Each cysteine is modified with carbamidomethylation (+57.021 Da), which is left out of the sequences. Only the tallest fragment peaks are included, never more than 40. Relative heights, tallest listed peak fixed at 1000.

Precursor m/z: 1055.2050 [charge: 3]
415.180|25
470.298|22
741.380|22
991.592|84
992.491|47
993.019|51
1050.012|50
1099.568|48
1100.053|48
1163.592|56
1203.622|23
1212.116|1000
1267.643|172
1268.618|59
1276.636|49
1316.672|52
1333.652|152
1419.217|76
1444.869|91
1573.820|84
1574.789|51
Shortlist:
  VVEGLDQPGAVDYSCEPKLDGLAVSLLYR: very likely
Mods: only the fixed ones
Error: +0.8 ppm
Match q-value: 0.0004
Taxon: Pseudomonas putida
Order not shown by the fragments: V1-L5, D6-Q7, G9-A10, D12-E16, P17-D20, G21-R29
Ion assignments:
EGLD internal 415.18
b7 741.38
y9 991.59
y18(2+) 1050.01
y19(2+) 1099.57
y21(2+) 1163.59
y22-17(2+) 1203.62
y22(2+) 1212.12
y23-17(2+) 1267.64
y24(2+) 1333.65
y13 1444.87

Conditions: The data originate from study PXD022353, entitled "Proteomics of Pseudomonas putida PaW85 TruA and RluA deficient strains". Derived from Pseudomonas putida KT2440. Experimental condition: strain: PaW85 (KT2440 isogenic); material: whole cells; genotype: wild type; medium: M9 glucose + casamino acids; time: mid-log phase. Proteolysis: trypsin. Note that the instrument was LTQ Orbitrap XL.